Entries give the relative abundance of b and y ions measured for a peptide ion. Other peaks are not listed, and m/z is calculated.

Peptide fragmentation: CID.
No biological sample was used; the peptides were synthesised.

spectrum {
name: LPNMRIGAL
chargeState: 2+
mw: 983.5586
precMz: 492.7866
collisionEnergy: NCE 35
#Peak m/z	INTENSITY	assignment
203.139	1	y2
211.144	4	b2
260.160	1	y3
265.176	1	y5 2+
306.668	1	b5 2+
325.187	1	b3
363.210	1	b6 2+
373.245	3	y4
387.718	4	y7 2+
391.721	1	b7 2+
427.239	12	b8 2+
436.245	100	y8 2+
456.228	1	b4
529.346	4	y5
612.329	4	b5
660.386	5	y6
725.413	2	b6
774.429	18	y7
782.434	1	b7
853.471	3	b8
871.482	7	y8
}

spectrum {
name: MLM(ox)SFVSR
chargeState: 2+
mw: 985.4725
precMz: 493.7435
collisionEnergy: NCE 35
#Peak m/z	INTENSITY	assignment
175.119	3	y1
245.132	20	b2
254.648	1	y4 2+
262.151	11	y2
298.164	1	y5 2+
361.219	21	y3
371.681	21	y6 2+
392.167	13	b3
428.223	27	y7 2+
479.199	8	b4
508.288	13	y4
595.320	59	y5
626.268	7	b5
725.336	7	b6
742.355	100	y6
812.368	1	b7
855.439	12	y7
}

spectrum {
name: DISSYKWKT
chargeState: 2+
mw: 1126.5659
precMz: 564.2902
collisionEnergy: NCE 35
#Peak m/z	INTENSITY	assignment
229.118	30	b2
248.160	6	y2
281.671	1	y4 2+
316.150	11	b3
347.674	2	b6 2+
363.203	2	y5 2+
403.182	2	b4
406.719	5	y6 2+
434.240	12	y3
440.714	1	b7 2+
504.761	21	b8 2+
506.777	32	y8 2+
562.335	1	y4
566.246	3	b5
694.341	12	b6
725.398	20	y5
812.430	27	y6
880.420	30	b7
899.462	100	y7
1008.515	18	b8
1012.546	1	y8
}

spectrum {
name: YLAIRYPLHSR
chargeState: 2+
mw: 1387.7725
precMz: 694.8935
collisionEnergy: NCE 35
#Peak m/z	INTENSITY	assignment
262.151	6	y2
277.155	30	b2
305.177	2	y5 2+
309.192	2	b5 2+
348.192	35	b3
386.709	3	y6 2+
399.210	16	y3
439.250	4	b7 2+
461.276	13	b4
464.759	8	y7 2+
512.294	13	y4
521.301	18	y8 2+
556.820	15	y9 2+
564.322	34	b9 2+
607.838	23	b10 2+
609.347	100	y5
613.362	6	y10 2+
617.377	50	b5
772.410	96	y6
780.440	21	b6
877.493	6	b7
928.511	6	y7
990.577	68	b8
1041.595	4	y8
1112.632	4	y9
1127.636	21	b9
1214.668	43	b10
1225.716	2	y10
}

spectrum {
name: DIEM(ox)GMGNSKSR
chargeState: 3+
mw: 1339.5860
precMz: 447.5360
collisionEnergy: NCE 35
#Peak m/z	INTENSITY	assignment
131.579	1	y2 2+
175.119	1	y1
195.627	1	y3 2+
229.118	12	b2
239.143	1	y4 2+
262.151	1	y2
296.164	1	y5 2+
324.675	3	y6 2+
358.161	5	b3
390.195	1	y7 2+
390.246	1	y3
418.706	8	y8 2+
477.278	1	y4
492.223	14	y9 2+
505.196	1	b4
556.745	100	y10 2+
562.218	3	b5
583.744	1	b11 2+
591.321	1	y5
613.287	1	y11 2+
648.342	1	y6
693.258	1	b6
750.280	1	b7
836.404	1	y8
864.323	1	b8
951.355	1	b9
}

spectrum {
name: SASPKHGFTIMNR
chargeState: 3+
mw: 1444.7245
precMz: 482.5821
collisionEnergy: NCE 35
#Peak m/z	INTENSITY	assignment
145.085	1	y2 2+
159.076	8	b2
175.119	2	y1
210.605	2	y3 2+
236.132	1	b5 2+
246.108	7	b3
267.147	2	y4 2+
289.162	5	y2
304.661	7	b6 2+
317.671	3	y5 2+
333.172	5	b7 2+
343.161	1	b4
391.205	4	y6 2+
406.706	24	b8 2+
420.202	41	y3
457.230	13	b9 2+
471.256	15	b5
488.245	6	y8 2+
513.772	8	b10 2+
533.286	27	y4
552.293	7	y9 2+
579.292	3	b11 2+
600.819	81	y10 2+
608.315	10	b6
634.334	40	y5
636.314	7	b12 2+
644.335	100	y11 2+
665.337	5	b7
679.854	4	y12 2+
781.403	6	y6
812.405	4	b8
838.424	3	y7
913.453	1	b9
975.483	4	y8
}

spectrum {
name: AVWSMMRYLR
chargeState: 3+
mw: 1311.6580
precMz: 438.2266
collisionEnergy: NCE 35
#Peak m/z	INTENSITY	assignment
171.113	10	b2
175.119	1	y1
226.137	1	y3 2+
288.203	1	y2
304.187	1	y4 2+
357.192	1	b3
369.708	1	y5 2+
431.707	5	b7 2+
435.228	1	y6 2+
444.224	1	b4
451.266	1	y3
478.744	9	y7 2+
569.780	1	b9 2+
571.784	100	y8 2+
575.265	1	b5
607.367	1	y4
621.318	1	y9 2+
706.305	1	b6
862.406	1	b7
}

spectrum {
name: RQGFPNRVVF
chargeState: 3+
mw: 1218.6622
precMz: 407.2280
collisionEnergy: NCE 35
#Peak m/z	INTENSITY	assignment
143.087	1	b2 2+
166.086	22	y1
245.132	5	b4 2+
265.155	3	y2
285.167	1	b2
317.687	1	y5 2+
342.188	6	b3
364.223	1	y3
366.214	25	y6 2+
428.730	3	b7 2+
439.748	1	y7 2+
478.265	16	b8 2+
489.257	15	b4
520.324	1	y4
527.799	100	b9 2+
586.310	1	b5
634.367	2	y5
700.353	1	b6
731.420	8	y6
878.488	1	y7
935.510	1	y8
}

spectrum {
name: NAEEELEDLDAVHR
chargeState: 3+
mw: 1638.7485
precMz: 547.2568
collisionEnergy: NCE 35
#Peak m/z	INTENSITY	assignment
156.593	1	y2 2+
175.119	1	y1
186.087	6	b2
206.127	1	y3 2+
241.645	1	y4 2+
299.159	1	y5 2+
312.178	1	y2
315.130	3	b3
355.701	1	y6 2+
411.246	1	y3
413.214	2	y7 2+
444.173	1	b4
477.736	3	y8 2+
482.283	1	y4
534.278	7	y9 2+
573.215	1	b5
597.310	1	y5
598.799	11	y10 2+
663.320	33	y11 2+
686.299	1	b6
710.394	6	y6
727.842	100	y12 2+
733.326	1	b13 2+
763.360	11	y13 2+
815.342	1	b7
825.421	1	y7
930.369	1	b8
954.464	1	y8
1043.453	1	b9
1067.548	1	y9
1158.480	1	b10
1229.517	1	b11
}

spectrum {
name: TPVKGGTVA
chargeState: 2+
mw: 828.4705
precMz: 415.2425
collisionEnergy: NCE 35
#Peak m/z	INTENSITY	assignment
189.123	4	y2
199.108	14	b2
242.150	1	b5 2+
270.661	1	b6 2+
290.171	1	y3
298.176	13	b3
316.192	4	y7 2+
321.184	3	b7 2+
364.719	63	y8 2+
370.719	100	b8 2+
404.214	8	y5
426.271	4	b4
483.293	1	b5
532.309	16	y6
540.314	3	b6
631.377	42	y7
641.362	17	b7
728.430	8	y8
740.430	24	b8
}

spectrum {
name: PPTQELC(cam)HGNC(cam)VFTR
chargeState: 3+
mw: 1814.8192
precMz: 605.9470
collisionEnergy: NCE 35
#Peak m/z	INTENSITY	assignment
175.119	1	y1
195.113	2	b2
212.121	1	y3 2+
276.167	7	y2
296.160	3	b3
341.671	2	y5 2+
423.235	20	y3
424.219	6	b4
427.203	2	y7 2+
482.221	28	b8 2+
495.732	34	y8 2+
510.732	22	b9 2+
522.303	20	y4
553.262	22	b5
567.753	49	b10 2+
575.748	18	y9 2+
632.290	13	y10 2+
647.769	10	b11 2+
666.346	13	b6
682.334	27	y5
696.811	18	y11 2+
697.303	18	b12 2+
760.840	13	y12 2+
770.837	5	b13 2+
796.377	28	y6
811.364	38	y13 2+
821.361	2	b14 2+
826.376	40	b7
853.398	79	y7
859.891	100	y14 2+
963.435	7	b8
990.457	10	y8
1020.457	1	b9
1134.500	1	b10
1150.488	4	y9
1263.572	1	y10
1392.615	1	y11
1520.673	1	y12
}

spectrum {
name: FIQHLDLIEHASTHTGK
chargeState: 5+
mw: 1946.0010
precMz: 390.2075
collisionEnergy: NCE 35
#Peak m/z	INTENSITY	assignment
147.113	16	y1
148.085	2	y4 3+
153.095	3	y3 2+
181.768	1	y5 3+
204.134	6	y2
261.160	100	b2
263.642	20	b4 2+
272.148	5	y5 2+
280.144	25	y8 3+
305.182	31	y3
315.664	15	y6 2+
320.184	11	b5 2+
323.158	9	y9 3+
351.182	36	y7 2+
360.853	19	y10 3+
377.698	29	b6 2+
398.547	30	y11 3+
416.224	32	b10 3+
419.712	48	y8 2+
434.240	8	b7 2+
436.890	53	y12 3+
439.903	15	b11 3+
442.241	22	y4
468.914	19	b12 3+
474.584	68	y13 3+
484.233	42	y9 2+
502.596	10	b13 3+
520.271	79	y14 3+
526.277	20	b4
540.775	40	y10 2+
543.289	6	y5
548.283	4	b14 3+
555.303	8	b9 2+
562.957	6	y15 3+
581.965	1	b15 3+
597.317	21	y11 2+
600.972	1	b16 3+
630.321	4	y6
639.361	2	b5
654.831	12	y12 2+
701.358	5	y7
702.867	5	b12 2+
711.373	2	y13 2+
753.391	1	b13 2+
754.388	2	b6
838.417	1	y8
867.472	4	b7
900.474	1	y16 2+
900.955	1	b16 2+
980.556	1	b8
}

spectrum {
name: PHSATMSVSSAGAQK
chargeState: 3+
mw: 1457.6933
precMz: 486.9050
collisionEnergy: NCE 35
#Peak m/z	INTENSITY	assignment
138.089	1	y2 2+
147.113	4	y1
197.098	2	b4 2+
202.119	1	y4 2+
235.119	3	b2
275.171	6	y2
281.153	5	y6 2+
313.142	5	b6 2+
322.151	1	b3
324.669	26	y7 2+
346.208	8	y3
356.658	12	b7 2+
374.203	21	y8 2+
393.188	10	b4
403.230	57	y4
406.192	60	b8 2+
449.708	100	b9 2+
474.267	44	y5
493.224	6	b10 2+
528.743	24	b11 2+
557.253	16	b12 2+
561.299	40	y6
569.282	1	y12 2+
592.772	9	b13 2+
612.798	8	y13 2+
625.276	17	b6
648.331	93	y7
656.801	48	b14 2+
681.328	10	y14 2+
712.308	16	b7
747.400	6	y8
811.377	16	b8
834.432	5	y9
898.409	3	b9
985.441	1	b10
1184.536	1	b13
}